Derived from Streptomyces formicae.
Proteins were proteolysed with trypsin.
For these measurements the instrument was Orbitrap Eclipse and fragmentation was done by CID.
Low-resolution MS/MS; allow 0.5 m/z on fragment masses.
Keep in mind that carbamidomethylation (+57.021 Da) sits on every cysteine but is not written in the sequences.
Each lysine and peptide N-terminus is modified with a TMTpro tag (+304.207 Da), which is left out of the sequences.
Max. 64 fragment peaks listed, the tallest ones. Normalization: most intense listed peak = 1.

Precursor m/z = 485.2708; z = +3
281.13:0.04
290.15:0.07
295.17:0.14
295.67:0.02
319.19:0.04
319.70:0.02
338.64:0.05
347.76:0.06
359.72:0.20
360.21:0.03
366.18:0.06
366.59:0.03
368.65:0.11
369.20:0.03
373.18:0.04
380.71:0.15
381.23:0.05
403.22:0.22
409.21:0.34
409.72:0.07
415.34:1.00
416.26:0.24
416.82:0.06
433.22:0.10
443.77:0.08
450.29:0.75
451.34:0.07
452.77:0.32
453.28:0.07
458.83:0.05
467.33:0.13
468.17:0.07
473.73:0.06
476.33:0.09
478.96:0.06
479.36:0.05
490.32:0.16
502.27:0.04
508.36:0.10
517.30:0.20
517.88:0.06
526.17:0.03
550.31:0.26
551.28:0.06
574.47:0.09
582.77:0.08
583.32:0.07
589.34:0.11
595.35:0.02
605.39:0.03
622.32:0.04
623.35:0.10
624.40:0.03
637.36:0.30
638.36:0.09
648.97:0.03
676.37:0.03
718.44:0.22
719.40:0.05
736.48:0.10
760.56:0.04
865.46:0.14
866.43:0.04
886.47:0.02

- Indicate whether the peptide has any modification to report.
  Nope.

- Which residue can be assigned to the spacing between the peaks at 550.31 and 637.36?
  The separation is 87.05, consistent with serine (S) at residue mass 87.03.

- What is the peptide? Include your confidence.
  NAVEVSFLDR [0.99]

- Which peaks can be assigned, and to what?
  290.15 (y2+) | 295.17 (b3++) | 319.19 (y5++) | 359.72 (y6-H2O++ or b4++) | 368.65 (y6++) | 403.22 (y3+) | 409.21 (b5++) | 433.22 (y7++) | 452.77 (b6++) | 490.32 (b2+) | 517.30 (b7-H2O++) | 550.31 (y4+) | 551.28 (y4+ iso1) | 582.77 (b8++) | 589.34 (b3+) | 637.36 (y5+) | 638.36 (y5+ iso1) | 718.44 (b4+) | 736.48 (y6+) | 865.46 (y7+) | 866.43 (y7+ iso1) | 886.47 (b6-H2O+)

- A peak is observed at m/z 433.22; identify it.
  Ion: y7++. m/z: 433.22. Corresponds to the last 7 residues (EVSFLDR), charge 2+.

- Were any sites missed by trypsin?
  Zero.

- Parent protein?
  Adenosine deaminase (KY5_5817, A0A291QHB6), residues 325 to 334.

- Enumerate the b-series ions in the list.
  b2, b3, b4, b5, b6 and b8.